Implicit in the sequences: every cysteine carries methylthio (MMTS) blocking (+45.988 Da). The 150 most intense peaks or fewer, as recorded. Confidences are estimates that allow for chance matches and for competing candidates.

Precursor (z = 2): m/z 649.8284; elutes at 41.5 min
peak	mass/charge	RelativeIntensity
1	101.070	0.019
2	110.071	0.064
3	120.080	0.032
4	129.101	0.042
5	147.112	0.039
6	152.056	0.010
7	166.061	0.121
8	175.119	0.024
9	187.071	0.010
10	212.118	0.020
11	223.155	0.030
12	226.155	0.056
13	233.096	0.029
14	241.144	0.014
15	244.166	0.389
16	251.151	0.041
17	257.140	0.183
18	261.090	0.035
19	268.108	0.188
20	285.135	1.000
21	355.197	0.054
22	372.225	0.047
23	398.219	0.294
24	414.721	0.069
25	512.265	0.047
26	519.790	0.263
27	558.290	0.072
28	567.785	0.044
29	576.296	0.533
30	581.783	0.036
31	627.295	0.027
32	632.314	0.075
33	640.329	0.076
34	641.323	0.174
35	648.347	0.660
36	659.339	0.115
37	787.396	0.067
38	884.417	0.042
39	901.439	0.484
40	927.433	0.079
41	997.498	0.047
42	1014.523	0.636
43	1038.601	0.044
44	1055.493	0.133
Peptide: FHINQTGEQPK
Estimated probability: 99%
Molecular formula: C57H87N17O18 | Monoisotopic mass: 1297.6415 Da | Share of listed intensity explained: 74% | Cleavages seen: 9 of 10 | Source protein: C1q domain-containing protein (HPBE_LOCUS13512, A0A183FY25) | Taxon: Heligmosomoides polygyrus | Measured neutral mass: 1297.642 Da | Termini: one end was not made by the enzyme | Residues the ladder does not order: G7-E8
Fragment matches: 285.135 is b2 | 1014.523 is y9 | 576.296 is y10^2 | 901.439 is y8 | 244.166 is y2 | 398.219 is b3 | 257.140 is a2 | 641.323 is precursor-17^2 | 1055.493 is b9 | 659.339 is y6 | 927.433 is b8 | 558.290 is y5 | 787.396 is y7 | 110.071 is imm. H | 226.155 is y2-18 | 355.197 is y3-17 | 997.498 is y9-17 | 512.265 is b4 | 372.225 is y3 | 567.785 is y10-17^2 | 129.101 is y1-18 | 884.417 is y8-17 | 251.151 is internal HI | 147.112 is y1 | 120.080 is imm. F | 223.155 is internal HI-28 | 101.070 is imm. Q | 187.071 is internal GE

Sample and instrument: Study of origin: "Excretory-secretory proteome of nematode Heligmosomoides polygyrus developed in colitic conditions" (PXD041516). Species of origin: Heligmosomoides polygyrus bakeri. L4 larvae collected 6 days post infection, cultured in vitro by sex; excretory-secretory proteins trypsin digested; LC-MS/MS on LTQ Orbitrap Elite (HCD); Mascot search against NCBInr Nematoda. Protein digestion was performed with trypsin. The data come from LTQ Orbitrap Elite.